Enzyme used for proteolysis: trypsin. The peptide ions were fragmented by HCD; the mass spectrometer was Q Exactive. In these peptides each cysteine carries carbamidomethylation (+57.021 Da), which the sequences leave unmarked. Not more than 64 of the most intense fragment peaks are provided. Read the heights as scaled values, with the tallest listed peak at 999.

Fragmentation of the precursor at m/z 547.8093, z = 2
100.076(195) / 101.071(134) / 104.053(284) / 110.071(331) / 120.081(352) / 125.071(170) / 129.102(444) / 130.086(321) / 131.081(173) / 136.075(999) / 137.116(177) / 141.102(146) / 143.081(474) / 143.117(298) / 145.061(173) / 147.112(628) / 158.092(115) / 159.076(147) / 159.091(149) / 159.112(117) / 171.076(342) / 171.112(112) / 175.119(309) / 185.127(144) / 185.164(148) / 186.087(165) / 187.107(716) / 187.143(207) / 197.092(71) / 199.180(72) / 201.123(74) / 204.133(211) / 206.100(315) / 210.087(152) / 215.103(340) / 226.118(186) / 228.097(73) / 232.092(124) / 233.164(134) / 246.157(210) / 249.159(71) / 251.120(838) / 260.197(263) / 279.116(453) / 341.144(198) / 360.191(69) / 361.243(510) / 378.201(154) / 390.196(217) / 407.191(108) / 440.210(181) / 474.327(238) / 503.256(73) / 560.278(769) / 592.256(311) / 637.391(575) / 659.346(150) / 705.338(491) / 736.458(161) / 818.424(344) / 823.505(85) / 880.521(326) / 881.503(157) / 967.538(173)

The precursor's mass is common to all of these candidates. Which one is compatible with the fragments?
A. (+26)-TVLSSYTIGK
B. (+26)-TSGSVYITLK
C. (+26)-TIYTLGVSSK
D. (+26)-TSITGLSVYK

(+26)-TSGSVYITLK, choice B. For the b and y ions, the match counts are 4 for A, 9 for B, 2 for C and 4 for D.

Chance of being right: 85%
Assignments:
- y1, 147.112
- y2, 260.197
- y3, 361.243
- y4, 474.327
- y5, 637.391
- y6, 736.458
- y8, 880.521
- y9, 967.538
- b2, 215.103
- y1-H2O, 129.102
- y1-NH3, 130.086
- b2-H2O, 197.092
- b4-H2O, 341.144
- b5-H2O, 440.210
- a1, 100.076
- a2, 187.107
- int(SGS), 232.092
- int(YIT-H2O), 360.191
- int(YIT), 378.201
- int(GSVY), 407.191
- Y immonium, 136.075